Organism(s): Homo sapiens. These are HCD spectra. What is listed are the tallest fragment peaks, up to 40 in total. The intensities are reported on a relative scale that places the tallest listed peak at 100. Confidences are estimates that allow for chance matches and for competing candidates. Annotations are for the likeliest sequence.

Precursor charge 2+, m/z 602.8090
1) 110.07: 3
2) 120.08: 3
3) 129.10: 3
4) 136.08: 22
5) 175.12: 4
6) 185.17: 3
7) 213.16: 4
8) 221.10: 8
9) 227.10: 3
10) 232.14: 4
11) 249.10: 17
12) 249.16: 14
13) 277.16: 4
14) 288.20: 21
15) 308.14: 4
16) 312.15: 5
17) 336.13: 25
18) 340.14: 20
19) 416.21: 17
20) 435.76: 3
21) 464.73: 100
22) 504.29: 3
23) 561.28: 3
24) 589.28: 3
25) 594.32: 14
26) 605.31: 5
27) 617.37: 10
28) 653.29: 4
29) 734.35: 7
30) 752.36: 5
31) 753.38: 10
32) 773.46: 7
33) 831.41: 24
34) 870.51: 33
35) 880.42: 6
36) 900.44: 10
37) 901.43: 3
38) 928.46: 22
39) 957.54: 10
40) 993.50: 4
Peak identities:
* 175.12 = y1
* 232.14 = y2
* 605.31 = y5
* 734.35 = y6
* 831.41 = y7
* 416.21 = y7++
* 928.46 = y8
* 464.73 = y8++
* 277.16 = b2
* 249.16 = a2
* 227.10 = int PE
* 136.08 = immonium Y
Best hit: YLPPEMIEGR (0.99)
PTMs: none | Chemical formula: C54H85N13O16S | Calculated mass: 1203.5958 Da | Share of listed intensity explained: 48% | Backbone bonds with an ion: 6 of 9